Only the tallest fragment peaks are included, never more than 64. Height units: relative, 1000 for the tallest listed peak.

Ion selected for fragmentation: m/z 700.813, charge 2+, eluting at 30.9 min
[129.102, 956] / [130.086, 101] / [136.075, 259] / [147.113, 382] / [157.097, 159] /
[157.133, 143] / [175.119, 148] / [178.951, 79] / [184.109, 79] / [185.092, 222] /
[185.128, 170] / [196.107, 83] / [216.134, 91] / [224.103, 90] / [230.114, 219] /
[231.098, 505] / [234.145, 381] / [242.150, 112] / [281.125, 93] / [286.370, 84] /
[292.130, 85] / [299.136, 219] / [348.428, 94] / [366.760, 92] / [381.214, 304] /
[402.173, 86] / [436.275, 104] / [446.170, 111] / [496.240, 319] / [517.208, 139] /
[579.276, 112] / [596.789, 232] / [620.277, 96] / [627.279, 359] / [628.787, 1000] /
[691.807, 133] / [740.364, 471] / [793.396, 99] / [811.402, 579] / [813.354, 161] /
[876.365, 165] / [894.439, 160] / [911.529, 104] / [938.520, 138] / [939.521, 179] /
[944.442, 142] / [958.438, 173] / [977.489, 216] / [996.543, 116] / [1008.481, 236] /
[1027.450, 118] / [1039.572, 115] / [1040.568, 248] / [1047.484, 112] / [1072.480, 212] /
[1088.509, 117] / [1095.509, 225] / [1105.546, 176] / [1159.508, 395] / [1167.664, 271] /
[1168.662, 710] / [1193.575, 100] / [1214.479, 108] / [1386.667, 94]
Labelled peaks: 147.113 is y_1; 234.145 is y_2; 381.214 is y_3; 496.240 is y_4; 627.279 is y_5; 740.364 is y_6; 811.402 is y_7; 958.438 is y_8; 1072.480 is y_9; 1159.508 is y_10; 628.787 is y_11^2; 129.102 is y_1-H2O; 130.086 is y_1-NH3; 216.134 is y_2-H2O; 793.396 is y_7-H2O; 894.439 is y_8-CH4SO; 1008.481 is y_9-CH4SO; 1095.509 is y_10-CH4SO; 596.789 is y_11-CH4SO^2; 620.277 is y_11-NH3^2; 224.103 is b_3-H2O; 691.807 is prec-H2O^2; 281.125 is int(PSN-H2O); 299.136 is int(PSN); 446.170 is int(PSNM[+15.9949]); 517.208 is int(PSNM[+15.9949]A)
Best candidate: GSPSNM[+15.9949]ALMDFSK - near certain
Bonds covered: 11 of 12; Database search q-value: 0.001; Protein: Hypothetical lipoprotein (Fjoh_0823, A5FLQ8); Position in protein: 265-277; Observed mass: 1399.611 Da; Cleavage: one end was not made by the enzyme

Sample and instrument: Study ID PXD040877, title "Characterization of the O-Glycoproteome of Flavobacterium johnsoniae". Sample from Flavobacterium johnsoniae UW101. Experimental condition: strain: UW101; extract: SDS-PAGE gel bands, trypsin digest. For digestion, trypsin was used. The data come from Orbitrap Fusion Lumos.